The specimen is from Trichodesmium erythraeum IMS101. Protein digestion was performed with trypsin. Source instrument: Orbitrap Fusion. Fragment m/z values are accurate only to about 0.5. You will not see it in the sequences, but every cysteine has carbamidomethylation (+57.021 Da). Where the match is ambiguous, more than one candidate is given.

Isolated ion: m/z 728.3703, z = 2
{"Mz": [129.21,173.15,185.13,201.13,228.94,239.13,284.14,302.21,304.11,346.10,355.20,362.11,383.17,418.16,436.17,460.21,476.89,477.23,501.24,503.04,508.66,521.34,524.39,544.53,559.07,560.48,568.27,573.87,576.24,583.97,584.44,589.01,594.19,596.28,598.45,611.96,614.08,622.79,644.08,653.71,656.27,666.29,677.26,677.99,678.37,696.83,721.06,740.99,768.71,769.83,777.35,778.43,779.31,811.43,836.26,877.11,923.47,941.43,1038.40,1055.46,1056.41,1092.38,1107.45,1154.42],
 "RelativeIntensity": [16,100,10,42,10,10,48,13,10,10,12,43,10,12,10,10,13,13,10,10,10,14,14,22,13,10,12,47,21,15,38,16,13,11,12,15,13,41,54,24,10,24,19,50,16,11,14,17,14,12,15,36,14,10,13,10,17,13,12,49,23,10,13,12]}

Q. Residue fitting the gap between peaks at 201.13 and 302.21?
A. Spacing 101.08 -> threonine (T), residue mass 101.05.

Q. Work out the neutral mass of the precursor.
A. M = (m/z − 1.00728) × 2 = 1454.726 Da.

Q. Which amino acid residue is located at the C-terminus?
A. Lysine, symbol K.

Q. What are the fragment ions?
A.
362.11,y4
477.23,y5 +D
576.24,y6 +V
677.26,y7 +T
778.43,y8 +T
941.43,y9 +Y
1055.46,y10 +N
1154.42,y11 +V
677.99,y13(2+) +VT
201.13,b2 +TV
302.21,b3 +T
460.21,y5-NH3
1038.40,y10-NH3
284.14,b3-H2O
383.17,b4-H2O
173.15,a2
1056.41,y10 isotope

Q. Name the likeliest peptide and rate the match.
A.
1. TVTVNYTTVDGSAK (99%)

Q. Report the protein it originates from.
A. Na-Ca exchanger/integrin-beta4 (Tery_4498, Q10W90), residues 806 to 819 (other genes whose proteins hold it: 1).

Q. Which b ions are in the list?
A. b2 and b3.

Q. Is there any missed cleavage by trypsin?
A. Missed cleavages: none.